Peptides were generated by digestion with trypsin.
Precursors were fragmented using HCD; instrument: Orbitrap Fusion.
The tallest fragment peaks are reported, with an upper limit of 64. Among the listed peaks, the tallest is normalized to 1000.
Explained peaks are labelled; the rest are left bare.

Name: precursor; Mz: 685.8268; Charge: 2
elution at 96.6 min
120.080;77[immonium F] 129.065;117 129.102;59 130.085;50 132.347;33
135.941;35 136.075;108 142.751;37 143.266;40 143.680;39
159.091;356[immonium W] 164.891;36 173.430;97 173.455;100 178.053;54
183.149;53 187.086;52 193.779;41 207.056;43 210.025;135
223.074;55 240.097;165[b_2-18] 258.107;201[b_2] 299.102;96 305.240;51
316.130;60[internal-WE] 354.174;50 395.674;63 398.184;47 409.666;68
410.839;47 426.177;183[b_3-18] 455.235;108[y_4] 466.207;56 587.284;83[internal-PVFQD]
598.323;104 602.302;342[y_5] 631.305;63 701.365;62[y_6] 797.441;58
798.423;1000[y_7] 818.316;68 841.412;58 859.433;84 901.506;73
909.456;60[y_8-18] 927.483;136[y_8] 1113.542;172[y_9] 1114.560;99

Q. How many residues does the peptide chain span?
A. Length: 11 residues.

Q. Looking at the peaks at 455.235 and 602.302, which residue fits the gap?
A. gap=147.067; residue=phenylalanine (F); residue mass=147.068

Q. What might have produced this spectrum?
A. EQWEPVFQDGK(+8.01), probability 0.99

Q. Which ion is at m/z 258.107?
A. Ion: b_2. m/z: 258.107. Corresponds to the first 2 residues (EQ), charge 1+.

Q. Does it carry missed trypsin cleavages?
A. Count: 0.

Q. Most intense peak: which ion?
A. For m/z 798.423, the assignment is y_7: the last 7 residues (PVFQDGK), charge 1+.